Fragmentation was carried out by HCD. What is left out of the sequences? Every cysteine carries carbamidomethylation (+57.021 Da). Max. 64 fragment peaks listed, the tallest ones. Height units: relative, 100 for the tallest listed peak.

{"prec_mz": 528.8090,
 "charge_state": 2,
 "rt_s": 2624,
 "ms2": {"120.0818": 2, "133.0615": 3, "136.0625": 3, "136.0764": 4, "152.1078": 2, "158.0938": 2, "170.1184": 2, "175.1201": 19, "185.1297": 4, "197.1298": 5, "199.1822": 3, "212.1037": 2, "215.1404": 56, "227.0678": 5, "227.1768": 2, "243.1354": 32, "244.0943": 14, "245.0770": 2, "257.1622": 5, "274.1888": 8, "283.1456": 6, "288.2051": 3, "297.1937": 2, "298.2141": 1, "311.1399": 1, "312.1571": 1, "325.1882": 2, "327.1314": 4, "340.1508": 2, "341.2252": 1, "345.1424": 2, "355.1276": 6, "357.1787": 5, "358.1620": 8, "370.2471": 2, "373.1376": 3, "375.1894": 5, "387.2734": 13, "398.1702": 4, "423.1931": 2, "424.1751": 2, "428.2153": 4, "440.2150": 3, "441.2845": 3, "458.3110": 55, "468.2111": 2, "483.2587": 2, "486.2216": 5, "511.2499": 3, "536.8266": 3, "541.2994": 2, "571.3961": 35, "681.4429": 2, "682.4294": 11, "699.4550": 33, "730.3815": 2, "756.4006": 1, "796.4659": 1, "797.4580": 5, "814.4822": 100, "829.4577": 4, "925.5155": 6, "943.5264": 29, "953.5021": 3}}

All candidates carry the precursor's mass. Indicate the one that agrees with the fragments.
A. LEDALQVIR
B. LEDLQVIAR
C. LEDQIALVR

(C)

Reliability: confident
Assignments:
158.0938 y1-NH3
175.1201 y1
185.1297 int(IA)
215.1404 a2
227.0678 int(ED-H2O)
243.1354 b2
244.0943 int(DQ)
245.0770 int(ED)
257.1622 y2-NH3
274.1888 y2
298.2141 int(IAL)
340.1508 b3-H2O
355.1276 int(EDQ-H2O)
357.1787 int(DQI)
358.1620 b3
370.2471 y3-NH3
373.1376 int(EDQ)
387.2734 y3
428.2153 int(DQIA)
441.2845 y4-NH3
458.3110 y4
468.2111 b4-H2O
486.2216 b4
571.3961 y5
682.4294 y6-NH3
699.4550 y6
796.4659 y7-H2O
797.4580 y7-NH3
814.4822 y7
925.5155 y8-H2O
943.5264 y8